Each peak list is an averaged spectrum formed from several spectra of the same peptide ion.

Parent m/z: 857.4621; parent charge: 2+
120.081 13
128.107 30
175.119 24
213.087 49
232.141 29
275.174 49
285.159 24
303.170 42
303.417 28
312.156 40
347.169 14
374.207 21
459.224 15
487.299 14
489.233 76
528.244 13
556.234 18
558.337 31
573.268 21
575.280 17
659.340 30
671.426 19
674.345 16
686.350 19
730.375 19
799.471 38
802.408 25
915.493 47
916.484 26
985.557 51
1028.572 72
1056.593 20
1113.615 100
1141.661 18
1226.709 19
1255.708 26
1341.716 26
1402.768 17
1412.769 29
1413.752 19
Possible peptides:
1. PDVFNILLQVLDDGR	0.99
Modified residues: none
Molecular formula: C77H124N20O24
Calculated monoisotopic mass: 1712.9097 Da
Explained intensity: 42%
Cleavages seen: 12 of 14
Protein: Chaperone protein ClpB (clpB, P63284)
Position in protein: 684-698
Taxon: Escherichia coli
Fragment ions: {"imm. F": 120.08, "y1+": 175.12, "b2+": 213.09, "y2+": 232.14, "b3+": 312.16, "y3+": 347.17, "b4+": 459.22, "b5-NH3+": 556.23, "b5+": 573.27, "y5+": 575.28, "y6+": 674.35, "b6+": 686.35, "y7+": 802.41, "y8+": 915.49, "y8+ 13C": 916.48, "y9+": 1028.57, "y10+": 1141.66, "y11+": 1255.71, "y12+": 1402.77}

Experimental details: The sample derives from Escherichia coli. Precursors were fragmented using HCD.